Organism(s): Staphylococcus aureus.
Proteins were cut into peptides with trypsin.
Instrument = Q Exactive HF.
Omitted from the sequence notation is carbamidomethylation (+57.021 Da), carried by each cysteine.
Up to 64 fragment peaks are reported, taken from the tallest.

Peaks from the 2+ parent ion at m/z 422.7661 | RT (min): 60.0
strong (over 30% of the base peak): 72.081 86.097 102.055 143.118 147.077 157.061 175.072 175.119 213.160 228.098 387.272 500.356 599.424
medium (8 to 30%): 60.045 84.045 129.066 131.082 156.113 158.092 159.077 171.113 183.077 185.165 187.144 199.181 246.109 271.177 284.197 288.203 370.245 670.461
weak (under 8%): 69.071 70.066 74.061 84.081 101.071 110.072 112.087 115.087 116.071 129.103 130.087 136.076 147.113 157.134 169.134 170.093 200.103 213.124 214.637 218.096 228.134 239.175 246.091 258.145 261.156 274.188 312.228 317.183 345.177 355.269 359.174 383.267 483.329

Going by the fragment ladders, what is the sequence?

The 2+ precursor ion, m/z 422.7661, has neutral mass 843.518 Da.

Reading from the C-terminal end, the y series starts at water plus a proton (19.018):
y1 175.119: +156.101 = R
y2 288.203: +113.084 = L/I
y3 387.272: +99.069 = V
y4 500.356: +113.084 = L/I
y5 599.424: +99.068 = V
y6 670.461: +71.037 = A
Interval from the last y ion to the full peptide (MH+): 174.06 = perhaps S + S

The b ions, taken from the N-terminus, build up from a proton (1.007):
b2 175.072: +174.065 = perhaps S + S
b3 246.109: +71.037 = A
b4 345.177: +99.068 = V

Combined: (174.065 Da)AVLVLR. These steps give only the mass of each gap. Mass does not tell L from I, so L stands for either.

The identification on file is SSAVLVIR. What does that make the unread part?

174.065: SS, 174.064 by calculation
The peptide's calculated mass is 843.518 Da.

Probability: 99%
Fragment ions:
* 175.119 = y1 +R
* 288.203 = y2 +I
* 387.272 = y3 +V
* 500.356 = y4 +L
* 599.424 = y5 +V
* 670.461 = y6 +A
* 175.072 = b2 +SS
* 246.109 = b3 +A
* 345.177 = b4 +V
* 158.092 = y1-NH3
* 271.177 = y2-NH3
* 370.245 = y3-NH3
* 483.329 = y4-NH3
* 157.061 = b2-H2O
* 228.098 = b3-H2O
* 60.045 = a1
* 147.077 = a2
* 317.183 = a4
* 131.082 = int. SA-CO
* 143.118 = int. AV-CO
* 159.077 = int. SA
* 171.113 = int. AV
* 185.165 = int. VL-CO
* 213.160 = int. VL
* 258.145 = int. SAV
* 284.197 = int. AVL
* 312.228 = int. VLV
* 383.267 = int. AVLV
* 72.081 = imm(V)
* 86.097 = imm(L/I)
* 112.087 = imm(R-NH3)